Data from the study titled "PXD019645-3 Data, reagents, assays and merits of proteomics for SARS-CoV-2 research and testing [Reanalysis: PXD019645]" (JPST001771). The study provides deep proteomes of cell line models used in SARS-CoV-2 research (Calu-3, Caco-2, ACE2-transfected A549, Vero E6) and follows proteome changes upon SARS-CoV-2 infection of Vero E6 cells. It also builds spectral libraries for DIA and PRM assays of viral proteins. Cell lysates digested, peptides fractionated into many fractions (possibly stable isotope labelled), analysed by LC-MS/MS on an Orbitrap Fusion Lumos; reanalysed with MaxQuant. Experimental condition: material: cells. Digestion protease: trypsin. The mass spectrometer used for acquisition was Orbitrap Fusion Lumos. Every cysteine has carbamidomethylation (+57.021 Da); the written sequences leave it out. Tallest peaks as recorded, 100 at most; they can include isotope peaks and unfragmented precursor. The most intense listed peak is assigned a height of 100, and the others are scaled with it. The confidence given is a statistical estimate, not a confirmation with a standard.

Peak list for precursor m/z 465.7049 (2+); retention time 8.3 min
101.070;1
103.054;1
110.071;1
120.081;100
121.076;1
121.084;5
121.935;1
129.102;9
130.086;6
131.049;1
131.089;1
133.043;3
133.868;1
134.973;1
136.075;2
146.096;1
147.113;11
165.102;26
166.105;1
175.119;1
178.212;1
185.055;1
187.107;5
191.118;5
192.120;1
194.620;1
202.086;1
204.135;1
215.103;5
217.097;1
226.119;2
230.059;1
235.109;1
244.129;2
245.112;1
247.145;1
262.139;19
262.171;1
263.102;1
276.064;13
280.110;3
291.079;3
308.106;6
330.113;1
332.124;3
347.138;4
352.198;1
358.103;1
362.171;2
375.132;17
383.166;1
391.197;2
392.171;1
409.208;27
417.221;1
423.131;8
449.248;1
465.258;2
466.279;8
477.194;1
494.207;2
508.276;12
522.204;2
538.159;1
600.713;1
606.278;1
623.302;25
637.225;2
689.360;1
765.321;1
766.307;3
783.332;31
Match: FCDVFDK (prob. 99%)
Modified residues: only the fixed ones; Theoretical neutral mass: 929.3953 Da; Mass error: -0.1 ppm; Share of listed intensity explained: 80%; Bonds covered: 6 of 6; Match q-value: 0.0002; Measured neutral mass: 929.395 Da
What each peak is: 120.081 = immonium F, 121.084 = immonium F 13C, 129.102 = y1-H2O+, 130.086 = y1-NH3+, 131.089 = y1-NH3+ 13C, 133.043 = immonium C(cam), 147.113 = y1+, 187.107 = int(DV-CO), 215.103 = int(DV), 235.109 = int(FD-CO), 244.129 = y2-H2O+, 245.112 = y2-NH3+, 247.145 = int(VF), 262.139 = y2+, 263.102 = int(FD), 276.064 = int(CD), 280.110 = a2+, 308.106 = b2+, 362.171 = int(DVF), 375.132 = int(CDV), 383.166 = y6-H2O++, 391.197 = y3-H2O+, 392.171 = y6++, 409.208 = y3+, 423.131 = b3+, 477.194 = int(DVFD), 494.207 = a4+, 508.276 = y4+, 522.204 = b4+, 606.278 = y5-NH3+, 623.302 = y5+, 765.321 = y6-H2O+, 766.307 = y6-NH3+, 783.332 = y6+